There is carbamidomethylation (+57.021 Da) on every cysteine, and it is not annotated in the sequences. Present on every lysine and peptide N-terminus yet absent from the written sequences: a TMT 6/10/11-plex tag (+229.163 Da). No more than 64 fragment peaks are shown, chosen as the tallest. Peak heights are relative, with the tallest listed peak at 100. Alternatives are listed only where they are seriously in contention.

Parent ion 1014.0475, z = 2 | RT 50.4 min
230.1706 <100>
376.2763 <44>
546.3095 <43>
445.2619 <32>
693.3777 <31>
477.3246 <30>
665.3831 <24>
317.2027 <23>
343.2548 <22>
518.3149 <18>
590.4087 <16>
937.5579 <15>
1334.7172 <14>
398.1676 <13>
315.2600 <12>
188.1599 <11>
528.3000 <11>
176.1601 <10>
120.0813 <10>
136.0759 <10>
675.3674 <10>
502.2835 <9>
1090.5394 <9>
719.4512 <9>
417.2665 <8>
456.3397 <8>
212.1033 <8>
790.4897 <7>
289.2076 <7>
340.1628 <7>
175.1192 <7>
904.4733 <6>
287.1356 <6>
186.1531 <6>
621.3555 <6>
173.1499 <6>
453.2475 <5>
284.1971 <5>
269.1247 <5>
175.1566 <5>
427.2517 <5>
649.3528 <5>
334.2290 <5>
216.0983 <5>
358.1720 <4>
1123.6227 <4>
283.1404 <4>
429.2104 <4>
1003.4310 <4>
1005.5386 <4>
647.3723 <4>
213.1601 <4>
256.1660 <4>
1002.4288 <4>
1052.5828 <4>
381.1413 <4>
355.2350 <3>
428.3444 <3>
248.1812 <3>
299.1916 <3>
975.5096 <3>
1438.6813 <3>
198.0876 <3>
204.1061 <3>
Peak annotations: y1+ at 376.2763 | y2+ at 477.3246 | y3+ at 590.4087 | y4+ at 719.4512 | y5+ at 790.4897 | y6+ at 937.5579 | y7+ at 1052.5828 | y8+ at 1123.6227 | y10+ at 1334.7172 | b1+ at 317.2027 | b2+ at 445.2619 | b3+ at 546.3095 | b4+ at 693.3777 | b6+ at 904.4733 | b7+ at 975.5096 | b8+ at 1090.5394 | b2-H2O+ at 427.2517 | b3-H2O+ at 528.3000 | b4-H2O+ at 675.3674 | a1+ at 289.2076 | a2+ at 417.2665 | a3+ at 518.3149 | a4+ at 665.3831 | precursor-NH3++ at 1005.5386 | int PN at 212.1033 | int PNA at 283.1404 | int PNAD at 398.1676 | imm. F at 120.0813 | intact tag at 230.1706
Candidates:
  SQTFPNADFAEITK: 0.99
Modifications: only the fixed ones | Elemental formula: C86[13C]8H145N19[15N]2O28 | Mass error: +1.4 ppm | Explained intensity: 71% | Protein match: Albumin (Alb, P07724) | Protein's organism: Mus musculus

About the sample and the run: organism=Mus musculus. Sample details: strain: C57BL/6 background; material: tibialis anterior muscle; health: mixed: healthy and Duchenne muscular dystrophy models; multiplexed genotypes: wild type, mdx, mdx52 (3 mice each); fraction: IEF fraction 42. Proteins were digested with trypsin. Setup: Q Exactive, HCD.